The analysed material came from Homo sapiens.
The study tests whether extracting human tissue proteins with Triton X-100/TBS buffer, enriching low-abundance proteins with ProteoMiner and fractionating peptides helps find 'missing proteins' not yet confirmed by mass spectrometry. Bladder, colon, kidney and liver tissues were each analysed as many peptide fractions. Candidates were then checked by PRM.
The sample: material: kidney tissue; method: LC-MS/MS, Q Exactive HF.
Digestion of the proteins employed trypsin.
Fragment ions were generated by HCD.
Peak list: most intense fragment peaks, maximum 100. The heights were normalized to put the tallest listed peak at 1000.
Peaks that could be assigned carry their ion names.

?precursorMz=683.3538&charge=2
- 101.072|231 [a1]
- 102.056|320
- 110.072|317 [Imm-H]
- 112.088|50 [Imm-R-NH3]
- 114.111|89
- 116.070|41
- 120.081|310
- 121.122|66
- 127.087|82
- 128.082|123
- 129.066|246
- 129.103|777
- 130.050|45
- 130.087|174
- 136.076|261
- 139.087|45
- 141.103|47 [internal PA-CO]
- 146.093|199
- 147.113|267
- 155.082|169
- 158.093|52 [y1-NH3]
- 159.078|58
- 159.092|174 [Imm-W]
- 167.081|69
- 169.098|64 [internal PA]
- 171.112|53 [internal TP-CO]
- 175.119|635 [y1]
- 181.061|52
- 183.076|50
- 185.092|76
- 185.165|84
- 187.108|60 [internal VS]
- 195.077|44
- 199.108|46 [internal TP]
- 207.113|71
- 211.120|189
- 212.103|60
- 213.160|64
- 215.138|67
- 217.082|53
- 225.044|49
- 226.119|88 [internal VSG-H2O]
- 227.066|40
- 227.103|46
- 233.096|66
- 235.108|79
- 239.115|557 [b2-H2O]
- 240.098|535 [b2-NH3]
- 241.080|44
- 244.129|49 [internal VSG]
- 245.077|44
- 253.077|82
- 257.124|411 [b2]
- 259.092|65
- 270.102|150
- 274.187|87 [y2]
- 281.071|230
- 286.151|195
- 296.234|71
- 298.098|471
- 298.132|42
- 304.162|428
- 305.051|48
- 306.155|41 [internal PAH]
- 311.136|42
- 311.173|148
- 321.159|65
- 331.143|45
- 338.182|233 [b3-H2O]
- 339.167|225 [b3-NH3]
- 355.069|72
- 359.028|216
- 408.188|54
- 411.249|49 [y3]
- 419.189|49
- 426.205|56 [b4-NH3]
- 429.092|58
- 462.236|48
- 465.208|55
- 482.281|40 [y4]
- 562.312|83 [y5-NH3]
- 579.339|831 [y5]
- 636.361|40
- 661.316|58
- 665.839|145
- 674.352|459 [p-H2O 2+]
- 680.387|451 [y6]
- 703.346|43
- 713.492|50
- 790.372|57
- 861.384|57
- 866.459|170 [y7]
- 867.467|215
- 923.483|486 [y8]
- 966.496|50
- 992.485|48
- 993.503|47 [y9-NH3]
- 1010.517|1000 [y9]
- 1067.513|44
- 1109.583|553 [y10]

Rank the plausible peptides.
QQVSGWTPAHVR
Estimated confidence: very high, 99%
Not ruled out: none close

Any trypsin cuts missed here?
None were missed.

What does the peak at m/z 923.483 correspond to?
The signal at m/z 923.483 is annotated y8: the last 8 residues (GWTPAHVR), charge 1+.

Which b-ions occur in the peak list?
b2.